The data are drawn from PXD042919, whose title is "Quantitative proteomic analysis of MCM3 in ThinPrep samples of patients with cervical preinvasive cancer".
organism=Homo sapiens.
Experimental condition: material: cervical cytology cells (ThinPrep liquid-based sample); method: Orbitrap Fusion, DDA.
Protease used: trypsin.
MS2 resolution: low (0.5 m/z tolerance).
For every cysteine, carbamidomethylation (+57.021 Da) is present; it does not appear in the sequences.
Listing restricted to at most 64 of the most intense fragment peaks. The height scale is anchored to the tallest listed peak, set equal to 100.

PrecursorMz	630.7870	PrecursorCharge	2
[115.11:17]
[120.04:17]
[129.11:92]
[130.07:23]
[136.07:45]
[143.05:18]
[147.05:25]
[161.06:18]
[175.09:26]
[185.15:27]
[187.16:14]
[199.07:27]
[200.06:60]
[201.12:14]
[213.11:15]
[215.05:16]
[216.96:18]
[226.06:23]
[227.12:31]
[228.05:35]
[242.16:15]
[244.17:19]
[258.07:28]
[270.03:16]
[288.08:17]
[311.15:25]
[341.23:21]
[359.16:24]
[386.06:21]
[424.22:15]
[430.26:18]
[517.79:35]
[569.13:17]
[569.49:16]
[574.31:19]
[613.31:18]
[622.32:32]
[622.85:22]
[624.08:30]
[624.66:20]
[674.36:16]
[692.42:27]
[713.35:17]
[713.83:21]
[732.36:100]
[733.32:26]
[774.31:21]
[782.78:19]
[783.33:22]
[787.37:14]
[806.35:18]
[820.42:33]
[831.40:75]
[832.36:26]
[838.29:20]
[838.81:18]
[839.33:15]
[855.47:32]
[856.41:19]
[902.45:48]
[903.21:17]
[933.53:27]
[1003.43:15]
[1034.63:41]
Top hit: AADTAVYYCAR 0.90; alternatively AEGTAVYYCAR 0.10
More than one sequence is compatible with the scan.
Mass error: -0.8 ppm
Intensity explained: 36%
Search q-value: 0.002
Termini: one end was not made by the enzyme
Residues the ladder does not order: C9-A10
Fragment ions (best match): a2 115.11 | immonium Y 136.07 | b2 143.05 | y1 175.09 | b3 258.07 | b4-H2O 341.23 | b4 359.16 | b5 430.26 | y4 569.13 | b7-H2O 674.36 | b7 692.42 | y5 732.36 | y5 isotope 733.32 | y6 831.40 | y6 isotope 832.36 | b8 855.47 | b8 isotope 856.41 | y7 902.45 | y8 1003.43